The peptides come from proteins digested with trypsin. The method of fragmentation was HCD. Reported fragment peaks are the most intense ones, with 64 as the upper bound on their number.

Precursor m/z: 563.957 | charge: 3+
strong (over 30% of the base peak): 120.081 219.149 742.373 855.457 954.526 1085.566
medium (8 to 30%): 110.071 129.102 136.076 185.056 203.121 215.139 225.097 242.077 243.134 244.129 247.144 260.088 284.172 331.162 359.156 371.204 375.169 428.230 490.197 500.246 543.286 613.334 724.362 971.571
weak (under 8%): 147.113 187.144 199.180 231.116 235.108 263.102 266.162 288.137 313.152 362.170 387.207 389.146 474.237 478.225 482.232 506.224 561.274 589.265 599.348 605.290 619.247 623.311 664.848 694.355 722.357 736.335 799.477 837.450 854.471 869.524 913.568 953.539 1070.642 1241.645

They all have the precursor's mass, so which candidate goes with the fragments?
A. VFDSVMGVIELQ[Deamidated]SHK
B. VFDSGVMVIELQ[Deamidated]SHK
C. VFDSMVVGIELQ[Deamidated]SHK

VFDSGVMVIELQ[Deamidated]SHK, choice B.

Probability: 99%
Peak labels: 110.071 immonium H | 120.081 immonium F | 129.102 y1-H2O | 147.113 y1 | 203.121 internal VM-CO | 215.139 internal IE-CO | 219.149 a2 | 225.097 internal SH | 231.116 internal VM | 235.108 internal FD-CO | 242.077 internal DSG-H2O | 243.134 internal IE | 244.129 internal SGV | 247.144 b2 | 260.088 internal DSG | 263.102 internal FD | 266.162 y2-H2O | 284.172 y2 | 288.137 internal GVM | 359.156 internal DSGV | 362.170 b3 | 371.204 y3 | 375.169 internal SGVM | 387.207 internal GVMV | 428.230 y7++ | 482.232 y4-H2O | 500.246 y4 | 506.224 b5 | 543.286 y9++ | 605.290 b6 | 613.334 y5 | 664.848 y12++ | 722.357 y13++ | 724.362 y6-H2O | 736.335 b7 | 742.373 y6 | 837.450 y7-H2O | 855.457 y7 | 954.526 y8 | 1085.566 y9 | 1241.645 y11